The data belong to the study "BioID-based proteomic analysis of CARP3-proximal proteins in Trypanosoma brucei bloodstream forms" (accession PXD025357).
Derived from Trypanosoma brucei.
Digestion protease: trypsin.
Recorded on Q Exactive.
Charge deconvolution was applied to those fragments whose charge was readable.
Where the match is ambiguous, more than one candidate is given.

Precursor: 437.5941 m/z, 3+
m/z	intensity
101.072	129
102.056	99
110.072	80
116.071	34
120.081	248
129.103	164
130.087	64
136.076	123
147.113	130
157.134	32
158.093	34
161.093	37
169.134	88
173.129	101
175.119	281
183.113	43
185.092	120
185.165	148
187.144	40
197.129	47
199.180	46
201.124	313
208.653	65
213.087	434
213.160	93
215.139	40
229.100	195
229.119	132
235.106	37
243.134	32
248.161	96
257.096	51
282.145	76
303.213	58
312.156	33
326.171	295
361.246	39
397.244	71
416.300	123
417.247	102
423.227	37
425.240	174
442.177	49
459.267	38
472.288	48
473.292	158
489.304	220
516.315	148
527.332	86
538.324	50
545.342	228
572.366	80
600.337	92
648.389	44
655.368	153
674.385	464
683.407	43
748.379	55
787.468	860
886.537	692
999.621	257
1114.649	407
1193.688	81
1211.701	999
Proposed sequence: VPDIVLEELKR
Chance of being right: 99%
Mods: none
Calculated mass: 1309.7606 Da
Intensity explained: 69%
Bonds covered: 10 of 10
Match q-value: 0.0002
Species: Trypanosoma brucei
Marked peaks:
175.119 → y1
303.213 → y2
416.300 → y3
208.653 → y3²⁺
545.342 → y4
674.385 → y5
787.468 → y6
886.537 → y7
999.621 → y8
1114.649 → y9
1211.701 → y10
197.129 → b2
312.156 → b3
425.240 → b4
158.093 → y1-NH3
527.332 → y4-H2O
1193.688 → y10-H2O
169.134 → a2
397.244 → a4
185.092 → int PD-CO
185.165 → int IV-CO
201.124 → int DI-CO
213.087 → int PD
213.160 → int IV
215.139 → int LE-CO
229.119 → int DI
243.134 → int LE
326.171 → int PDI
538.324 → int PDIVL
102.056 → imm E